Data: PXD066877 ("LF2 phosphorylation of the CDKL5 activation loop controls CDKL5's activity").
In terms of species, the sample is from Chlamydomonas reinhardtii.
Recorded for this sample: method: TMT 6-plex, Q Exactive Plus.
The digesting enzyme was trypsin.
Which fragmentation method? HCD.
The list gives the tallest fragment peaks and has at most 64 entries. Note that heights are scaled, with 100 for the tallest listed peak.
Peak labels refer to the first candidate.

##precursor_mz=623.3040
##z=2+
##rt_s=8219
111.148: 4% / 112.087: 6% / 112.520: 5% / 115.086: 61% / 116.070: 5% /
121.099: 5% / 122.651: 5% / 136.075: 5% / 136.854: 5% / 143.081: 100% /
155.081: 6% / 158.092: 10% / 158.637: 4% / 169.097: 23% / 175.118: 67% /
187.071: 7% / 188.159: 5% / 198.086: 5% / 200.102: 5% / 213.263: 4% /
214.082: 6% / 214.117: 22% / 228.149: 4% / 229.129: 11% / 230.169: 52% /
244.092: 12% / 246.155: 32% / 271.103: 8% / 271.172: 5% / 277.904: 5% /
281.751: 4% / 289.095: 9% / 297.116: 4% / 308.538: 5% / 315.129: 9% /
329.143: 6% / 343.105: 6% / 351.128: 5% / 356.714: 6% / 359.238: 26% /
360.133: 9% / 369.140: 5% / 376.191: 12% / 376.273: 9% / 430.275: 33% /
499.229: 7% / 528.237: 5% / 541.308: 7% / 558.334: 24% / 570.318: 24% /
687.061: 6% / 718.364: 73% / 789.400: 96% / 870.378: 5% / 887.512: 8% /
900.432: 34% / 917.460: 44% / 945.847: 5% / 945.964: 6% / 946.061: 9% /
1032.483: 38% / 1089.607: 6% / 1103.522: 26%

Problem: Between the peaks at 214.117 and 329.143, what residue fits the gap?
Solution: Spacing 115.026 -> aspartate (D), residue mass 115.027.

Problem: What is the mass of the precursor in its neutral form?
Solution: 1244.593 Da, which is the difference m/z − 1.00728 multiplied by 2.

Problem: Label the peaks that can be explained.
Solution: y1 = 175.118 | y2 = 246.155 | y3 = 359.238 | y4 = 430.275 | y5 = 558.334 | y6 = 718.364 | y7 = 789.400 | y8 = 917.460 | y9 = 1032.483 | y10 = 1103.522 | b2 = 143.081 | b3 = 214.117 | b4 = 329.143 | b6 = 528.237 | y1-NH3 = 158.092 | y2-NH3 = 229.129 | y5-NH3 = 541.308 | y8-NH3 = 900.432 | a2 = 115.086 | internal-AD = 187.071 | internal-QA = 200.102 | internal-DQ = 244.092 | internal-C[Carbamidomethyl]Q = 289.095 | internal-ADQ = 315.129 | internal-QAC[Carbamidomethyl] = 360.133 | immonium R-NH3 = 112.087

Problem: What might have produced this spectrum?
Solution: AAADQAC[Carbamidomethyl]QALAR (secure, 99%)

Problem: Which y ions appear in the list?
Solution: y1, y2, y3, y4, y5, y6, y7, y8, y9 and y10.

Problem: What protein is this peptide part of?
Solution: Elongation factor EF-3 (CHLRE_14g615950v5, A0A2K3CXL2), residues 187 to 198.

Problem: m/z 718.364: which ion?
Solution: The annotation at m/z 718.364 is y6, which stands for the last 6 residues (CQALAR), charge 1+.